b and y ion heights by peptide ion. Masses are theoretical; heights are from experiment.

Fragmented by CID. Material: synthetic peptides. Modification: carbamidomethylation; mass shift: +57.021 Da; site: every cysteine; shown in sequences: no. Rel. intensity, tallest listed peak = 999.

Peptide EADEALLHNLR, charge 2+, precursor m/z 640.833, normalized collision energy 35
201.087:20 (b2)
288.203:70 (y2)
316.114:160 (b3)
326.698:20 (y5++)
383.240:40 (y6++)
402.246:320 (y3)
418.759:90 (y7++)
445.157:30 (b4)
483.280:290 (y8++)
516.194:80 (b5)
539.305:999 (y4)
540.793:410 (y9++)
576.312:140 (y10++)
629.278:170 (b6)
652.389:739 (y5)
742.362:100 (b7)
765.473:460 (y6)
836.510:300 (y7)
879.421:160 (b8)
965.553:70 (y8)
993.464:50 (b9)
1080.580:60 (y9)
1106.548:60 (b10)

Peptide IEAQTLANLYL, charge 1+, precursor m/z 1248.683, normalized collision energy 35
522.292:10 (y4)
543.277:20 (b5)
656.361:70 (b6)
706.413:30 (y6)
727.398:60 (b7)
807.461:110 (y7)
841.441:150 (b8)
935.520:40 (y8)
954.525:999 (b9)
1006.557:70 (y9)
1117.589:899 (b10)
1135.599:50 (y10)

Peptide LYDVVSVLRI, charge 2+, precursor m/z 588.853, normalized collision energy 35
277.155:60 (b2)
288.203:100 (y2)
343.732:10 (y6++)
392.182:100 (b3)
393.266:20 (y7++)
401.287:150 (y3)
450.779:10 (y8++)
491.250:150 (b4)
500.355:90 (y4)
523.306:999 (b9++)
532.311:60 (y9++)
677.350:40 (b6)
686.456:220 (y6)
776.419:40 (b7)
785.524:40 (y7)
889.503:50 (b8)
900.551:160 (y8)
1045.604:50 (b9)
1063.615:10 (y9)

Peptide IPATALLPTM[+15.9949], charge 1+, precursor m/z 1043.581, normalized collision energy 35
364.154:120 (y3)
383.229:20 (b4)
454.266:220 (b5)
477.238:130 (y4)
567.350:939 (b6)
590.322:20 (y5)
661.359:10 (y6)
680.434:999 (b7)
762.407:20 (y7)
777.487:20 (b8)
878.535:70 (b9)
930.496:20 (y9)

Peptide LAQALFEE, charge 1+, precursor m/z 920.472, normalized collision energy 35
277.103:40 (y2)
313.187:60 (b3)
384.224:110 (b4)
424.171:50 (y3)
497.308:549 (b5)
537.255:90 (y4)
608.293:190 (y5)
644.377:909 (b6)
736.351:220 (y6)
773.419:999 (b7)
807.388:20 (y7)

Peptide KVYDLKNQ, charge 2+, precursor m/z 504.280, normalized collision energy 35
147.076:60 (y1)
228.171:140 (b2)
261.119:340 (y2)
309.166:20 (y5++)
310.176:30 (b5++)
374.224:60 (b6++)
389.214:170 (y3)
391.234:100 (b3)
431.245:60 (b7++)
440.232:120 (y7++)
617.325:210 (y5)
619.345:250 (b5)
747.440:340 (b6)
780.389:999 (y6)
861.483:150 (b7)
879.457:619 (y7)

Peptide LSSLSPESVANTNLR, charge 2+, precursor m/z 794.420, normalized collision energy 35
288.203:20 (y2)
401.239:20 (b4)
402.246:30 (y3)
488.271:80 (b5)
503.294:50 (y4)
550.788:90 (y10++)
585.324:30 (b6)
594.304:60 (y11++)
617.337:110 (y5)
650.846:20 (y12++)
688.374:250 (y6)
694.362:80 (y13++)
714.367:40 (b7)
737.878:30 (y14++)
787.442:60 (y7)
874.474:90 (y8)
900.467:50 (b9)
971.504:30 (b10)
1003.517:20 (y9)
1085.547:30 (b11)
1100.569:999 (y10)
1187.601:250 (y11)
1300.686:20 (y12)
1413.722:20 (b14)

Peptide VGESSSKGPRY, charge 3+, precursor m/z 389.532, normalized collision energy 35
157.097:30 (b2)
441.227:70 (y8++)
492.257:120 (y4)
493.257:30 (b10++)
505.749:300 (y9++)
534.259:999 (y10++)

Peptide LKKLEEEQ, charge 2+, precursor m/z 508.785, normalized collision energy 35
147.076:74 (y1)
242.186:351 (b2)
276.119:92 (y2)
370.281:148 (b3)
371.229:111 (b6++)
388.195:74 (y6++)
405.162:55 (y3)
435.750:185 (b7++)
452.243:721 (y7++)
483.365:204 (b4)
534.204:55 (y4)
612.408:278 (b5)
647.288:185 (y5)
741.451:259 (b6)
775.383:999 (y6)
870.493:703 (b7)
903.478:74 (y7)